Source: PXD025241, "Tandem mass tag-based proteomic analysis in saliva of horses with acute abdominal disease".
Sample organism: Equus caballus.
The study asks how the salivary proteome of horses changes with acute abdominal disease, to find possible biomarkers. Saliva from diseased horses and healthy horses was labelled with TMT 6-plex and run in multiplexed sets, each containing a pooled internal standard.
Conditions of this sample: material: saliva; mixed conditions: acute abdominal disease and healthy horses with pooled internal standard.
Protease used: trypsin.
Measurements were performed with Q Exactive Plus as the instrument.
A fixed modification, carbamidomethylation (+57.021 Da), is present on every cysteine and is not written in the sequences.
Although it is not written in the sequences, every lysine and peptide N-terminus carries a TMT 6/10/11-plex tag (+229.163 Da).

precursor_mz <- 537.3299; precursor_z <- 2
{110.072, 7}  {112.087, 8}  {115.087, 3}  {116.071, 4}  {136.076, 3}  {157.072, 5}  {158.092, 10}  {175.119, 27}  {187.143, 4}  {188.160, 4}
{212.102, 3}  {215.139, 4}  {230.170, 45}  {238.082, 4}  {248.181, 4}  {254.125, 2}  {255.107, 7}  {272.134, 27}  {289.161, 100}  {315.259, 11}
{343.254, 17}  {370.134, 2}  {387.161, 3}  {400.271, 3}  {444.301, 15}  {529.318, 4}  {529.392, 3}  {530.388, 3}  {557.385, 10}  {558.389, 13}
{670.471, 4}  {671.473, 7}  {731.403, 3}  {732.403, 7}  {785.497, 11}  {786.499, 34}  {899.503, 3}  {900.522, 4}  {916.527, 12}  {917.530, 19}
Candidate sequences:
1. LTLLDNR	near certain, 99%
PTMs: only the fixed ones
Formula: C44[13C]4H85N12[15N]O14
Monoisotopic mass: 1072.6443 Da
Error: +0.8 ppm
Bonds covered: 6 of 6
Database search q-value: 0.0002
Observed mass: 1072.645 Da
Peptide ends: one end was not made by the enzyme
Order not fixed by the main ion series: none
Matched peaks:
{110.072, 7} [unassigned]  {112.087, 8} [R-NH3 immonium]  {115.087, 3} [unassigned]  {116.071, 4} [unassigned]  {136.076, 3} [unassigned]  {157.072, 5} [unassigned]  {158.092, 10} [y1-NH3]  {175.119, 27} [y1]  {187.143, 4} [int. TL-CO]  {188.160, 4} [unassigned]
{212.102, 3} [unassigned]  {215.139, 4} [int. TL]  {230.170, 45} [cleaved tag]  {238.082, 4} [unassigned]  {248.181, 4} [unassigned]  {254.125, 2} [unassigned]  {255.107, 7} [unassigned]  {272.134, 27} [y2-NH3]  {289.161, 100} [y2]  {315.259, 11} [a1]
{343.254, 17} [b1]  {370.134, 2} [unassigned]  {387.161, 3} [y3-NH3]  {400.271, 3} [unassigned]  {444.301, 15} [b2]  {529.318, 4} [unassigned]  {529.392, 3} [a3]  {530.388, 3} [unassigned]  {557.385, 10} [b3]  {558.389, 13} [unassigned]
{670.471, 4} [b4]  {671.473, 7} [unassigned]  {731.403, 3} [y6]  {732.403, 7} [unassigned]  {785.497, 11} [b5]  {786.499, 34} [unassigned]  {899.503, 3} [unassigned]  {900.522, 4} [unassigned]  {916.527, 12} [unassigned]  {917.530, 19} [unassigned]